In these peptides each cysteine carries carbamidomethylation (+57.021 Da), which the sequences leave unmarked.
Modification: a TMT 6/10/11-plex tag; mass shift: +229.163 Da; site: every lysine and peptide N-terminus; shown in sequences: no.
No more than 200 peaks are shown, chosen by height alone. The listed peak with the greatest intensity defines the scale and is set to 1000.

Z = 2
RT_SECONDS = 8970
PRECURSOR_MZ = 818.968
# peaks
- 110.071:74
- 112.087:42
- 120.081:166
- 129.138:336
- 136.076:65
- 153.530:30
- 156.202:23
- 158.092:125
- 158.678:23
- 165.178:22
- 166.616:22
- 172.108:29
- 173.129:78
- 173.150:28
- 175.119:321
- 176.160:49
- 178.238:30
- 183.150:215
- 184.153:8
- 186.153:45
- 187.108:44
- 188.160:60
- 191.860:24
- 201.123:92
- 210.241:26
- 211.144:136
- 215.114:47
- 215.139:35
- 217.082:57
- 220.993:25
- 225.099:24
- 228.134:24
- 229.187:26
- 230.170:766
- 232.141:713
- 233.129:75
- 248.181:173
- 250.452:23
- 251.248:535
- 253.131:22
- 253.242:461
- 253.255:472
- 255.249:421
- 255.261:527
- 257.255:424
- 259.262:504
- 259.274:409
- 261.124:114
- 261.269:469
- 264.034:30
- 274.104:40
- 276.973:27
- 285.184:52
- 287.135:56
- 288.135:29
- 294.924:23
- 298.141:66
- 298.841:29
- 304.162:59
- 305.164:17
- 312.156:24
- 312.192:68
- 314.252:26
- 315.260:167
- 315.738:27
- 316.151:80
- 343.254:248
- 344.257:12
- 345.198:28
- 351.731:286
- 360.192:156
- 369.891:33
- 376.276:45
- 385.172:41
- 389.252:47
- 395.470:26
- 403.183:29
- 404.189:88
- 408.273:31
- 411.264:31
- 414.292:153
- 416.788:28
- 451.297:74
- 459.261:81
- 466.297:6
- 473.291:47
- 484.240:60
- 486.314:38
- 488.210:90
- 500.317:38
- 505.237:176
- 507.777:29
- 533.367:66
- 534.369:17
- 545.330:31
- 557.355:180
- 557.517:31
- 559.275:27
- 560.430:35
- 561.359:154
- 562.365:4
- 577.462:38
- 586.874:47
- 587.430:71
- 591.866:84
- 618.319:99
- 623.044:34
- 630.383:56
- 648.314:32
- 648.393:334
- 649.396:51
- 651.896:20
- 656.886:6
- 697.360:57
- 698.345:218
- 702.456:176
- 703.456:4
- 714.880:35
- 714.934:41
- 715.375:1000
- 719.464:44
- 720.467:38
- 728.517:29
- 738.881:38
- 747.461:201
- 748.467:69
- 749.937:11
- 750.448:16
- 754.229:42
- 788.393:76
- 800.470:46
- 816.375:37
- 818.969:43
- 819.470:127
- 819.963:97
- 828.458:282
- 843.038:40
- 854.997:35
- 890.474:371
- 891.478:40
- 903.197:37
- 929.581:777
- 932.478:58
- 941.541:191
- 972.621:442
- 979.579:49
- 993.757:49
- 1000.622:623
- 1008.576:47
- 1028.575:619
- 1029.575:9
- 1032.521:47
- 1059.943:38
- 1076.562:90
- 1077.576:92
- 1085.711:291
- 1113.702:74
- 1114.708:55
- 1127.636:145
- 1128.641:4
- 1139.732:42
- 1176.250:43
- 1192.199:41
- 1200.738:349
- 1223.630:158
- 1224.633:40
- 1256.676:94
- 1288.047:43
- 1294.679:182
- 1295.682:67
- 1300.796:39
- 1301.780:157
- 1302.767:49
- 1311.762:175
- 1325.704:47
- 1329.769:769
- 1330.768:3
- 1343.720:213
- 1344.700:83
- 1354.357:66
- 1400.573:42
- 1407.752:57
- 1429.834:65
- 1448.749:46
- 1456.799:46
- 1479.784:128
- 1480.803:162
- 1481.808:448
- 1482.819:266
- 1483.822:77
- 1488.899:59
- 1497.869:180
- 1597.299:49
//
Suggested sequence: LAFSVPYVVQER [probable]
PTMs: only the fixed ones
Bond coverage: 7 of 11
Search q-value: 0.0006
Measured neutral mass: 1635.921 Da
Order taken from the database: P6-Q10
Marked peaks: 175.119 y1 +R | 304.162 y2 +E | 890.474 y7 | 1294.679 y11 | 343.254 b1 +L | 414.292 b2 +A | 561.359 b3 +F | 648.393 b4 +S | 747.461 b5 +V | 158.092 y1-17 | 287.135 y2-17 | 630.383 b4-18 | 315.260 a1 | 533.367 a3 | 719.464 a5 | 818.969 prec^2 | 112.087 immonium R-17 | 120.081 immonium F | 136.076 immonium Y | 230.170 intact tag | 129.138 reporter ion | 305.164 y2+i | 344.257 b1+i | 534.369 a3+i | 562.365 b3+i | 649.396 b4+i | 720.467 a5+i | 748.467 b5+i | 891.478 y7+i | 1295.682 y11+i
Probable second peptide in the scan: KDLNALSEVSIIPITGDGR, 3+, precursor 819.48. Ions: 232.141 y2 | 404.189 y4 | 505.237 y5 | 618.319 y6 | 702.456 b2 | 715.375 y7 | 828.458 y8 | 929.581 b4 | 941.541 y9 | 1000.622 b5 | 1028.575 y10 | 1113.702 b6 | 1127.636 y11 | 1200.738 b7 | 1256.676 y12 | 1343.720 y13 | 1456.799 y14

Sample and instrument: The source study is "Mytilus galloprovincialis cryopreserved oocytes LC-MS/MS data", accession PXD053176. In terms of species, the sample is from Mytilus galloprovincialis. Conditions of this sample: material: oocytes; multiplexed conditions: seawater control, DMSO 1.5 M, ethylene glycol 1.5 M, each cryoprotectant with flash freezing or monitored slow freezing; fraction: 6. Digest: trypsin. Mass spectrometer: LTQ Orbitrap Elite.